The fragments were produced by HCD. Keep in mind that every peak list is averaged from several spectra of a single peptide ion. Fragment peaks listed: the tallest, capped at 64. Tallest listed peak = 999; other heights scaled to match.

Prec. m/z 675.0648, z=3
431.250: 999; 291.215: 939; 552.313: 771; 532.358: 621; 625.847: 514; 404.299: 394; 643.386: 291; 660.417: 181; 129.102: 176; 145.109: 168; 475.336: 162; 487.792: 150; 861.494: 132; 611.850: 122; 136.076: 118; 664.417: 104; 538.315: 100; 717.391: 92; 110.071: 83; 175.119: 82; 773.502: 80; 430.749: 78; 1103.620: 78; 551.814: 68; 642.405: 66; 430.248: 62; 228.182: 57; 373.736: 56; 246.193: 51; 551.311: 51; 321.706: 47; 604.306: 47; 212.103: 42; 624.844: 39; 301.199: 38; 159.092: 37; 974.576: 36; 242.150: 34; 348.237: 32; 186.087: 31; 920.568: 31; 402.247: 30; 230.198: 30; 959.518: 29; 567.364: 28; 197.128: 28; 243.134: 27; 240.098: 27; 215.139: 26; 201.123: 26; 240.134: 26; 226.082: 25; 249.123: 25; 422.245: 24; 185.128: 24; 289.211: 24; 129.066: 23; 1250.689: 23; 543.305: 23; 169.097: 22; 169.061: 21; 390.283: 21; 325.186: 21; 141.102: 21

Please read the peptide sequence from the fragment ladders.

Taking the precursor at m/z 675.0648 with its charge of 3+, we get a neutral mass of 2022.173 Da.

From the C-terminus, the y series, with water plus one proton (19.018) as its origin:
y1 291.215: +272.197 = K(+144.10)
y2 404.299: +113.084 = L/I
y3 475.336: +71.037 = A
y4 532.358: +57.022 = G
y5 660.417: +128.059 = Q
y6 773.502: +113.085 = L/I
y7 920.568: +147.066 = F
Step from the final y ion to the whole peptide (MH+): 1102.61 = a gap that this step does not resolve

Starting from a proton (1.007), the b series reads from the N-terminus:
b ion 861.494: +860.487 = a gap that this step does not resolve
b ion 974.576: +113.082 = L/I
b ion 1103.620: +129.044 = E
b ion 1250.689: +147.069 = F

Combined: [gap 860.487]LEFLQGALK(+144.10). These steps give only the mass of each gap. Each L may be isoleucine.

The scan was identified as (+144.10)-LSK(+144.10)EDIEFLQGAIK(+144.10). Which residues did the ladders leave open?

- (+144.10)-LSK(+144.10)ED: calculated 860.485, observed 860.487
Peptide mass: 2022.173 Da (calculated).

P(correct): 99%
Ions assigned: 129.066 (internal GA), 145.109 (tag ion), 185.128 (internal AI), 186.087 (internal QG), 215.139 (internal IE-CO), 230.198 (a1), 242.150 (internal LQ), 243.134 (internal IE), 291.215 (y1), 373.736 (b4++), 402.247 (internal K(+144.10)E), 404.299 (y2), 422.245 (b5-H2O++), 431.250 (b5++), 475.336 (y3), 487.792 (b6++), 532.358 (y4), 543.305 (b7-H2O++), 552.313 (b7++), 604.306 (internal SK(+144.10)ED), 625.847 (b8++), 643.386 (y5-NH3), 660.417 (y5), 773.502 (y6), 861.494 (b5), 920.568 (y7), 974.576 (b6), 1103.620 (b7), 1250.689 (b8)